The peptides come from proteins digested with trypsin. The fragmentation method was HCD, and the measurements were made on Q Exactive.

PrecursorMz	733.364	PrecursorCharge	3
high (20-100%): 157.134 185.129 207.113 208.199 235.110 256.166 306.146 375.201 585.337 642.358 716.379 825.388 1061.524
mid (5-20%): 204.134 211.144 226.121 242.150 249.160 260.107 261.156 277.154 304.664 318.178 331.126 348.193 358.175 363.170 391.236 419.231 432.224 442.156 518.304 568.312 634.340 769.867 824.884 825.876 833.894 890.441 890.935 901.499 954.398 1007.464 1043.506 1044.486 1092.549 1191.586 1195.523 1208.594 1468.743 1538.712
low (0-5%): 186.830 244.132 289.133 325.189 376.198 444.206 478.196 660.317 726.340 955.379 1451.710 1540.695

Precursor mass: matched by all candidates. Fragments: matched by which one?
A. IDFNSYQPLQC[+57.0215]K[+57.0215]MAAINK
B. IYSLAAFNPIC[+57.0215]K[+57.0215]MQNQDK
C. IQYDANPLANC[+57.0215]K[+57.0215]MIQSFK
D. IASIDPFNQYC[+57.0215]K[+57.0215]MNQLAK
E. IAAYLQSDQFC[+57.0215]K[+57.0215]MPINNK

Answer: E
Matched b and y ions by option: 1 for A, 2 for B, 1 for C, 2 for D and 15 for E.

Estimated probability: 0.90
Peak identities: {"157.134": "a2", "185.129": "b2", "207.113": "int. AY-28", "211.144": "int. PI", "235.110": "int. AY", "242.150": "int. LQ", "244.132": "y2-17", "249.160": "int. YL-28", "256.166": "b3", "261.156": "y2", "277.154": "int. YL", "306.146": "int. AAY", "325.189": "int. PIN", "331.126": "int. QSD", "348.193": "int. AYL", "358.175": "y3-17", "375.201": "y3", "391.236": "a4", "419.231": "b4", "478.196": "int. SDQF", "568.312": "y5-17", "585.337": "y5", "642.358": "b6-18", "660.317": "y10-17^2", "716.379": "y6", "726.340": "y11^2", "769.867": "y12^2", "824.884": "y13-18^2", "833.894": "y13^2", "890.441": "y14^2", "890.935": "y14^2 iso1", "901.499": "y7", "1044.486": "y8-17", "1061.524": "y8", "1208.594": "y9", "1538.712": "y12"}